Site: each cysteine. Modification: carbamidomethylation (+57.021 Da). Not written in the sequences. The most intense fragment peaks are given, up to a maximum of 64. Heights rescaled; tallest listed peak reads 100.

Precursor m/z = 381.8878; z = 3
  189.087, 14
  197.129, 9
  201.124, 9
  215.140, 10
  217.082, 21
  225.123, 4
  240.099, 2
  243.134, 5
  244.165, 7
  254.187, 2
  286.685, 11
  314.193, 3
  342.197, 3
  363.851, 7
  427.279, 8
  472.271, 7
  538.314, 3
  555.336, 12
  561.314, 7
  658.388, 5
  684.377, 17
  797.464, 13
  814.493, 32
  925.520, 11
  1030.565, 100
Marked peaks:
189.087,SE-CO internal
201.124,b2
215.140,EL-CO internal
217.082,SE internal
225.123,EL-H2O internal
243.134,EL internal
286.685,y4++
314.193,y2-NH3
342.197,y5-H2O++
427.279,y3-NH3
472.271,y7++
555.336,y4-NH3
684.377,y5-NH3
797.464,y6-NH3
814.493,y6
925.520,y7-H2O
1030.565,y8
Interpretation: LSELEQLRR - 99%
Molecular formula: C48H86N16O16; Theoretical neutral mass: 1142.6408 Da; Mass error: +0.7 ppm; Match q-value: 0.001; Protein: Runt-related transcription factor 1 (RUNX1, Q01196); Observed mass: 1142.642 Da

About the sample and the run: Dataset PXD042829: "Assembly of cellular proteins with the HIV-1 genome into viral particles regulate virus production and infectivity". Organism of origin: Homo sapiens. Conditions of this sample: strain: Jurkat Flp-In T-REx; material: GFP-trap immunoprecipitate from cell lysate. Digestion: trypsin. MS instrument: Q Exactive. Multiply charged fragments may be listed at their singly charged m/z, since the data were charge-deconvoluted.